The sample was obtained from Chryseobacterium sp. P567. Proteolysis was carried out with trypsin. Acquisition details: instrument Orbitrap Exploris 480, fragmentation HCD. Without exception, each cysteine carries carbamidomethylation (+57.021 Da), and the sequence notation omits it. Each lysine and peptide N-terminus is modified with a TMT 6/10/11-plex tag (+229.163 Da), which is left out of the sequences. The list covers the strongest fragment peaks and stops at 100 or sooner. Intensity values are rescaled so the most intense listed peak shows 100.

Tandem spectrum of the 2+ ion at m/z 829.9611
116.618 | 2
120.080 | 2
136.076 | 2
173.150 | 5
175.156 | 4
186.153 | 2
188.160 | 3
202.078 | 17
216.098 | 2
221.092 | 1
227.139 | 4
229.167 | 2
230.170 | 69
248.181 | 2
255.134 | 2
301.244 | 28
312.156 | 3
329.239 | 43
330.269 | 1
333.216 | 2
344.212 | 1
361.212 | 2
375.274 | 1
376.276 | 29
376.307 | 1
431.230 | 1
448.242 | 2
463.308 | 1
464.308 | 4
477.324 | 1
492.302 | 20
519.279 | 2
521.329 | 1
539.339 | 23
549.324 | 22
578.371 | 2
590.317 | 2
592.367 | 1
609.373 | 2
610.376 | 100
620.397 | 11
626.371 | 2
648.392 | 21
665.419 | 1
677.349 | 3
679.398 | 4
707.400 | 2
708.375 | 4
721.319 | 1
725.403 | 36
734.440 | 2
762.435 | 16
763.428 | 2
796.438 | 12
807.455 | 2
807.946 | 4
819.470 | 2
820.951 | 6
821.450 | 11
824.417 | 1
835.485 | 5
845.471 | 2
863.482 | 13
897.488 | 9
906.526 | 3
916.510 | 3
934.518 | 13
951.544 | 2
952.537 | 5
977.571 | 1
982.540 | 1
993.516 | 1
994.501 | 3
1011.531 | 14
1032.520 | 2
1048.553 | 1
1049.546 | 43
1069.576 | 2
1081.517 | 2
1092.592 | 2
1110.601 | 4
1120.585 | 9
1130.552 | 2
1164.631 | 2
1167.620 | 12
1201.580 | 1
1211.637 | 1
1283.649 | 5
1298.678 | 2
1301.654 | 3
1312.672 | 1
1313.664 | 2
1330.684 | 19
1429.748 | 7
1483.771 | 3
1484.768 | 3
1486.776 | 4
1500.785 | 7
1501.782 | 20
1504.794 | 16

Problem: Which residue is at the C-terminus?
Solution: Lysine (K)

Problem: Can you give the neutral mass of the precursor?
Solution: In daltons, 1657.908, from (m/z − 1.00728) × 2.

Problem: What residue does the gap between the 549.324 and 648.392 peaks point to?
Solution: The gap equals 99.068 and corresponds to valine (V), which has a residue mass of 99.068.

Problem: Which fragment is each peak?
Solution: 376.276: y1 | 539.339: y2 | 610.376: y3 | 725.403: y4 | 796.438: y5 | 897.488: y6 | 1011.531: y7 | 1110.601: y8 | 1167.620: y9 | 1330.684: y10 | 329.239: b1 | 492.302: b2 | 549.324: b3 | 648.392: b4 | 762.435: b5 | 863.482: b6 | 934.518: b7 | 1049.546: b8 | 1120.585: b9 | 1283.649: b10 | 592.367: y3-H2O | 708.375: y4-NH3 | 993.516: y7-H2O | 994.501: y7-NH3 | 1092.592: y8-H2O | 1312.672: y10-H2O | 1313.664: y10-NH3 | 845.471: b6-H2O | 916.510: b7-H2O | 1032.520: b8-NH3 | 301.244: a1 | 464.308: a2 | 521.329: a3 | 620.397: a4 | 734.440: a5 | 835.485: a6 | 906.526: a7 | 820.951: precursor-H2O++ | 821.450: precursor-NH3++ | 216.098: NT internal | 221.092: YG internal | 136.076: imm Y | 230.170: intact tag

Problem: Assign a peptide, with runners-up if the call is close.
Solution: VYGVNTAN(deam)AYK 0.99

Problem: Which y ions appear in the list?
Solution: y1, y2, y3, y4, y5, y6, y7, y8, y9 and y10.